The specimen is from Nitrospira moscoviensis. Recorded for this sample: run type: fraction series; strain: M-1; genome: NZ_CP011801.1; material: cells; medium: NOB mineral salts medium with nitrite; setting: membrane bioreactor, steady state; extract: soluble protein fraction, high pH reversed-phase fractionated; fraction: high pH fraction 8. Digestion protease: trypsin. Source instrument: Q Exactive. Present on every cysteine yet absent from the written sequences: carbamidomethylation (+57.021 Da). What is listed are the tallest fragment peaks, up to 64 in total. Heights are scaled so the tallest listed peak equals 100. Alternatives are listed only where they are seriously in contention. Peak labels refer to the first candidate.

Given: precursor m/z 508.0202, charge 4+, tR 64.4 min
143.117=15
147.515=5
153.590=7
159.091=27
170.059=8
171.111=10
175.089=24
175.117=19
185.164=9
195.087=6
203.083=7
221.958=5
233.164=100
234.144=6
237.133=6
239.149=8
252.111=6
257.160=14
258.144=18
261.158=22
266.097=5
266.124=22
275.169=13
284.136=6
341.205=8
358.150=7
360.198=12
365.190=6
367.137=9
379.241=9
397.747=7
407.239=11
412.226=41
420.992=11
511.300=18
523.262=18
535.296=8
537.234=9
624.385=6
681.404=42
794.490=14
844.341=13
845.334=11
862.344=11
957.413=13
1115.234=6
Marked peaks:
275.169  y2
412.226  y3
511.300  y4
624.385  y5
681.404  y6
341.205  y6^2
794.490  y7
397.747  y7^2
261.158  b2
257.160  y2-H2O
258.144  y2-NH3
233.164  a2
143.117  internal LG-CO
171.111  internal LG
175.089  internal AM-CO
195.087  internal GH
203.083  internal AM
237.133  internal VH
252.111  internal HN
266.124  internal HQ
358.150  internal YGH
365.190  internal VHQ
407.239  internal GLVH
First choice: FIAMYGHNTSLLGLVHQK
Chance of being right: 90%
Modified residues: none
Chemical formula: C93H145N25O24S
Theoretical neutral mass: 2028.0615 Da
Share of listed intensity explained: 64%
Backbone bonds with an ion: 7 of 17
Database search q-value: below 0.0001
Source protein: Uncharacterized protein (NITMOv2_3779, A0A0K2GGT6)
Taxon: Nitrospira moscoviensis
Measured neutral mass: 2028.052 Da
Order taken from the database: F1-I2, A3-L11, Q17-K18